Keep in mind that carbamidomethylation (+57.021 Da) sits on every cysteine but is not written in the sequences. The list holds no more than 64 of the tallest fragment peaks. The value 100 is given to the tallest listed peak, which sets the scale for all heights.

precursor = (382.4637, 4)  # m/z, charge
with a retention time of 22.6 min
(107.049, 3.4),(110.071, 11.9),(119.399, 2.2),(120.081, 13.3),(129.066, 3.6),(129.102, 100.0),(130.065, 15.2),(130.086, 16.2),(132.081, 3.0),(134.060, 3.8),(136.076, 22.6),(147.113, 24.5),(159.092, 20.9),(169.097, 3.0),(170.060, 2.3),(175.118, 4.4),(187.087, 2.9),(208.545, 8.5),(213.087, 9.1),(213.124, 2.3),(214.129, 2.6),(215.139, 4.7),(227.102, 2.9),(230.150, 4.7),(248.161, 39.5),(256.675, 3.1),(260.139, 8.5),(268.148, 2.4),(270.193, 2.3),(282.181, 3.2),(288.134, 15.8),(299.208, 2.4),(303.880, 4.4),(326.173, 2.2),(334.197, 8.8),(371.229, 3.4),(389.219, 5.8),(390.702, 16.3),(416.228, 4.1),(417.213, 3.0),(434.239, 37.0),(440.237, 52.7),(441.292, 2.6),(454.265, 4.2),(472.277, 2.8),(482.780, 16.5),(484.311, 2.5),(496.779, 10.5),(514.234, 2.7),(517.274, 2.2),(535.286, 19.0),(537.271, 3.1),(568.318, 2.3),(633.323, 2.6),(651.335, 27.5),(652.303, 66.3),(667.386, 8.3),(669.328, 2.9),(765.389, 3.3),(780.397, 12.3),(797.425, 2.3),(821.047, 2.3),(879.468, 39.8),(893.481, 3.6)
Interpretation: VKGRPEPDITWTK
Posterior probability: 99%
Molecular formula: C69H111N19O20 | Calculated mass: 1525.8253 Da | Intensity explained: 54% | Backbone bonds with an ion: 7 of 12 | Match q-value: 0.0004 | Source protein: Titin (TTN, Q8WZ42) | Location: 18859-18871 | Species: Homo sapiens | Residues the ladder does not order: V1-R4, P5-E6, P7-D8
Ions assigned: y1-H2O (129.102) | y1-NH3 (130.086) | y1 (147.113) | immonium W (159.092) | y2-H2O (230.150) | y2 (248.161) | y4++ (268.148) | internal PDI (326.173) | b6++ (334.197) | y3-H2O (416.228) | y3-NH3 (417.213) | y3 (434.239) | b8++ (440.237) | b4 (441.292) | b9++ (496.779) | y4-H2O (517.274) | y4 (535.286) | b6 (667.386) | b8 (879.468)

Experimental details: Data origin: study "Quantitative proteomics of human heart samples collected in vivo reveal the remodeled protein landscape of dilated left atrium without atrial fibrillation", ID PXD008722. The sample material stems from Homo sapiens. Recorded for this sample: material: right atrium biopsy; clinical group: mitral valve regurgitation; fraction: 10. Cleaved with trypsin. Peptides were fragmented with HCD and the spectra were recorded on Q Exactive.